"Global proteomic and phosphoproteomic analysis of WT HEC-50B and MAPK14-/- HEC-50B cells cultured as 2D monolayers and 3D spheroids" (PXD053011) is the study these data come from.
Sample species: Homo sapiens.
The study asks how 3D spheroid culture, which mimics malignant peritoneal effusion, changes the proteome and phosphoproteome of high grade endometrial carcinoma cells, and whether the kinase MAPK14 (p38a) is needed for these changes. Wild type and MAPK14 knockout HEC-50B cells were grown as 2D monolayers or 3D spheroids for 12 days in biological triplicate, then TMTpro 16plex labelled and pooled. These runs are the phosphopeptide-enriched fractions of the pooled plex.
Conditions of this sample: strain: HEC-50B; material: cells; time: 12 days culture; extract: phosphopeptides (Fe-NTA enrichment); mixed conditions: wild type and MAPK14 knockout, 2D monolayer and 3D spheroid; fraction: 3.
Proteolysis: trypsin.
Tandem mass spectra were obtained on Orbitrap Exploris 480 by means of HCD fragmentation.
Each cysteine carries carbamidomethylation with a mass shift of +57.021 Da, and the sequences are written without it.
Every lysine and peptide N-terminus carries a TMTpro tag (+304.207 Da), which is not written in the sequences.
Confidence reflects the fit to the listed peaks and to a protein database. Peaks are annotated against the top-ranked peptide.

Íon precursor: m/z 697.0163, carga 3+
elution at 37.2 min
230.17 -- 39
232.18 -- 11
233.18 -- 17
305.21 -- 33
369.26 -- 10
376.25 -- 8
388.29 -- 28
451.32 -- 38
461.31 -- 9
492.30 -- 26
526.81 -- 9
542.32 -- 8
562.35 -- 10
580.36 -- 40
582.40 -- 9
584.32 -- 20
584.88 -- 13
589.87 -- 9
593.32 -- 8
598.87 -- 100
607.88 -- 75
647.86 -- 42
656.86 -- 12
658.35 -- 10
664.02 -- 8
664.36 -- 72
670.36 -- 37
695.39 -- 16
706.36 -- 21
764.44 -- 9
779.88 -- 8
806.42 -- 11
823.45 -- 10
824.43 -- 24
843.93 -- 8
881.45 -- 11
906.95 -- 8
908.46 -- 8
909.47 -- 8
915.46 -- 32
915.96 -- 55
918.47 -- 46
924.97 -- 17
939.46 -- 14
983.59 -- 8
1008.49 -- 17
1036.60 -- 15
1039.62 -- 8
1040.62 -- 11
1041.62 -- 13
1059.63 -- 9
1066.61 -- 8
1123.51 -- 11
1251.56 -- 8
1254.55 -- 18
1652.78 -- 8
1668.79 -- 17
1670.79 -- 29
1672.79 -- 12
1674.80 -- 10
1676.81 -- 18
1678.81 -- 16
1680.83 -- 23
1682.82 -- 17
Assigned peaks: whole tag (305.21); b(1)++ (369.26); y(1) (451.32); b(3)++ (492.30); b(4)-H3PO4++ (526.81); y(2)-H2O (562.35); y(2) (580.36); b(5)-H3PO4++ (584.32); prec-H3PO4+++ (664.36); y(3) (695.39); b(7)-H3PO4++ (706.36); y(4)-H2O (806.42); y(4) (824.43); y(5) (939.46); b(3) (983.59); y(6)-H3PO4 (1008.49); y(7)-H3PO4 (1123.51); y(8)-H3PO4 (1254.55)
Best candidate: KMDS[+79.9663]DEDEK
Match probability: 0.99
PTMs: phosphorylation on S4
Elemental formula: C66[13C]21H145N14[15N]6O33PS
Theoretical neutral mass: 2088.0268 Da
Matched intensity: 31%
Taxon: Homo sapiens
Measured neutral mass: 2088.027 Da
Specificity: one end was not made by the enzyme
Residues the ladder does not order: M2-D3